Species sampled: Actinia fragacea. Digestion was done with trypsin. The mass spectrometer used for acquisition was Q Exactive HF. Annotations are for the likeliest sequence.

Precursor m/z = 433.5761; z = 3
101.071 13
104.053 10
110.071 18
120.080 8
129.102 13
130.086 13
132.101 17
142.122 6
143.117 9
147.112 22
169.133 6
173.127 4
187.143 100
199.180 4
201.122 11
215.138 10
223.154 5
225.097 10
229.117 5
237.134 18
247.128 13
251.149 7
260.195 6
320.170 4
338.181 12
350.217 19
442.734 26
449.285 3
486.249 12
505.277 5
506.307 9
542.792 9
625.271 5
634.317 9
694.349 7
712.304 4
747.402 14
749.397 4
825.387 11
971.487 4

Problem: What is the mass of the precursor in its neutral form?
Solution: A neutral mass of 1297.706 Da follows from (m/z − 1.00728) × 3.

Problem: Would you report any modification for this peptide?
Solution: None.

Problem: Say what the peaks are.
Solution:
y1: 147.112
y2: 260.195
y4: 505.277
y5: 634.317
y6: 747.402
y7++: 442.734
y8: 971.487
y8++: 486.249
y9++: 542.792
b2: 215.138
y1-H2O: 129.102
y1-NH3: 130.086
a2: 187.143
int(LS-CO): 173.127
int(LS): 201.122
int(HI-CO): 223.154
int(SH): 225.097
int(HI): 251.149
int(LSH-H2O): 320.170
int(LSH): 338.181
immonium M: 104.053
immonium H: 110.071

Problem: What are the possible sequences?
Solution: TILSHIENMIK
ID confidence: secure